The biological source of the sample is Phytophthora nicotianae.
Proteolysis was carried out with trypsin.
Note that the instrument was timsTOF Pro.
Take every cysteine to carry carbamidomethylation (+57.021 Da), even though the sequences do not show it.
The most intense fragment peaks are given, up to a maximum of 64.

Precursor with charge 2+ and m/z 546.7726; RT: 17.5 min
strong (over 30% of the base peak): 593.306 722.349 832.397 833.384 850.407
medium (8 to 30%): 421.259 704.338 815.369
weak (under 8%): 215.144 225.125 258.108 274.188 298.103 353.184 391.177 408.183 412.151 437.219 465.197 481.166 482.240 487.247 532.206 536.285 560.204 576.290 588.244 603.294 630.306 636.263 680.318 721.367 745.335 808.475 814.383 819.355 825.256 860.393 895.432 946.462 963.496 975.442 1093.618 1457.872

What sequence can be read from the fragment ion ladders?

For the precursor at m/z 546.7726 in charge state 2+, the neutral mass is 1091.531 Da.

Reading from the C-terminal end, the y series starts at water plus a proton (19.018):
y2 274.188: +255.170 = a gap that could be R + V
y3 421.259: +147.071 = F
y4 536.285: +115.026 = possibly D
y5 593.306: +57.021 = G
y6 722.349: +129.043 = E
y7 850.407: +128.058 = Q
y8 963.496: +113.089 = L/I
From the final y ion to the full peptide (MH+): 129.04 = E

Combined: ELQEG[115.026 Da]F[255.170 Da]. These steps give only the mass of each gap. L stands for leucine or isoleucine, which have the same mass.

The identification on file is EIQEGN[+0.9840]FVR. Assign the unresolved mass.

N[+0.9840] weighs 115.027, for the gap of 115.026.
VR weighs 255.170, for the gap of 255.170.
Whole peptide: calculated 1091.525 Da, measured 1091.531.

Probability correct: 99%
What each peak is:
m/z 850.407: y_7
m/z 722.349: y_6
m/z 593.306: y_5
m/z 833.384: y_7-17
m/z 832.397: y_7-18
m/z 704.338: y_6-18
m/z 421.259: y_3
m/z 536.285: y_4
m/z 353.184: b_3-18
m/z 274.188: y_2
m/z 258.108: internal QE
m/z 946.462: y_8-17
m/z 963.496: y_8
m/z 225.125: b_2-18
m/z 819.355: b_7